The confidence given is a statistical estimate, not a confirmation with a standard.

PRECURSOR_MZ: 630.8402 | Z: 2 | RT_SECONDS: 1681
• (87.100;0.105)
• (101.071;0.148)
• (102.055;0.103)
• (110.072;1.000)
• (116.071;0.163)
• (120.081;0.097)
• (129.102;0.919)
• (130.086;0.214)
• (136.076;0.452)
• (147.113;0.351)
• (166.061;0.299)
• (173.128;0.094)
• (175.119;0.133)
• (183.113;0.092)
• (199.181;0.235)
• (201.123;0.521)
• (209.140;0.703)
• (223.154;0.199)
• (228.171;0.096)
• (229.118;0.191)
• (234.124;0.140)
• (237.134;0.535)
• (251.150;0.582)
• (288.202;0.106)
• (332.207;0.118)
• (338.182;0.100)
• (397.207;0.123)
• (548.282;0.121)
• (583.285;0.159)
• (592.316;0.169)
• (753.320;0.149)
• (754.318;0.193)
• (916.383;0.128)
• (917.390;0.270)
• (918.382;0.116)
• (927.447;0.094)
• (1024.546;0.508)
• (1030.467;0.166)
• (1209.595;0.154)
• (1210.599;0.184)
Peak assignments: 101.07 = Imm-Q; 110.07 = Imm-H; 129.10 = y1-H2O; 130.09 = y1-NH3; 136.08 = Imm-Y; 147.11 = y1; 173.13 = int TV-CO; 183.11 = int TV-H2O; 201.12 = int TV; 209.14 = a2; 237.13 = b2; 332.21 = b3-H2O; 397.21 = y3; 583.29 = y4; 1024.55 = y8
First choice: HVLQTVWSYK (strong, 90%)
Molecular formula: C60H89N15O15
Theoretical neutral mass: 1259.6663 Da
Error: -0.3 ppm
Backbone bonds with an ion: 4 of 9
From protein: Splicing regulator ARVCF (ARVCF, O00192)
Stretches of unproven order: H1-V2, L3-V6, S8-Y9

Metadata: Sample origin: Homo sapiens. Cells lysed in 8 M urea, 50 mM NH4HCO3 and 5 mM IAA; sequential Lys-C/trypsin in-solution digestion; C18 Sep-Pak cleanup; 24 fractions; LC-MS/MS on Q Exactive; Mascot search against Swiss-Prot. Tandem mass spectra were obtained by HCD.